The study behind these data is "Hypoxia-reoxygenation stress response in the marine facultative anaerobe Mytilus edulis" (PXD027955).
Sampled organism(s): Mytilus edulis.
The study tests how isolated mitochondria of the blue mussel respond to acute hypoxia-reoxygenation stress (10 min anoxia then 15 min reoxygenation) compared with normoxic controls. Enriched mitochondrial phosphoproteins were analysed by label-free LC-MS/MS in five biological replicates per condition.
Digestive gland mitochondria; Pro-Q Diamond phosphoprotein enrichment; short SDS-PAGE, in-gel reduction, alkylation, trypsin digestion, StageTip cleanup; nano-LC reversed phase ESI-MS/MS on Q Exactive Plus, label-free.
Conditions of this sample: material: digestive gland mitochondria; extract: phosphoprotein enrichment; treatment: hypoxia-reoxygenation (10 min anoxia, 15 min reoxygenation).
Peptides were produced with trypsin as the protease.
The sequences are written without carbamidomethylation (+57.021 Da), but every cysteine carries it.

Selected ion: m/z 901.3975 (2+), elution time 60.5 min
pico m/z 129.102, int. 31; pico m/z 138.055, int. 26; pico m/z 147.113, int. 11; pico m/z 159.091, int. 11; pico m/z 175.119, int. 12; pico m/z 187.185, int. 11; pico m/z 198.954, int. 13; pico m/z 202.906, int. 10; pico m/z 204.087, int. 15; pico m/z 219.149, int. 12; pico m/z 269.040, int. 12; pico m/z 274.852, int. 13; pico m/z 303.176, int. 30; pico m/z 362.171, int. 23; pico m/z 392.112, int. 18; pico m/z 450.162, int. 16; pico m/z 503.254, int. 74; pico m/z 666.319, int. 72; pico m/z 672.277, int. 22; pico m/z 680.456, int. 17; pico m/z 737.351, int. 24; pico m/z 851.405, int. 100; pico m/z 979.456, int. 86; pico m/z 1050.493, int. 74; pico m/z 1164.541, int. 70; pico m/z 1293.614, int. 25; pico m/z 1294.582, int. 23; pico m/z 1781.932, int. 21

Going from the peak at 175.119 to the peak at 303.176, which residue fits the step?
The separation is 128.057, consistent with glutamine (Q) at residue mass 128.059.

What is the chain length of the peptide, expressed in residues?
15 residues.

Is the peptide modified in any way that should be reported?
Yes, specifically oxidation on M4.

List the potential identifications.
VFDM(ox)ENAQNAYAEQR
Posterior probability: 99%
Other candidates: none found

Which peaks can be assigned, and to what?
* 175.119 = y1
* 303.176 = y2
* 503.254 = y4
* 666.319 = y5
* 737.351 = y6
* 851.405 = y7
* 979.456 = y8
* 1050.493 = y9
* 1164.541 = y10
* 362.171 = b3
* 219.149 = a2
* 392.112 = internal-DM(ox)E

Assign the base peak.
The peak at m/z 851.405 belongs to y7, i.e. the last 7 residues (NAYAEQR), charge 1+.

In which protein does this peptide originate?
Hepatocyte growth factor receptor (MEDL_10144, A0A8S3QNN8), residues 1060 to 1074 (shared; other genes: 1).

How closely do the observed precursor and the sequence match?
+3.7 ppm, based on a calculated m/z of 901.3941.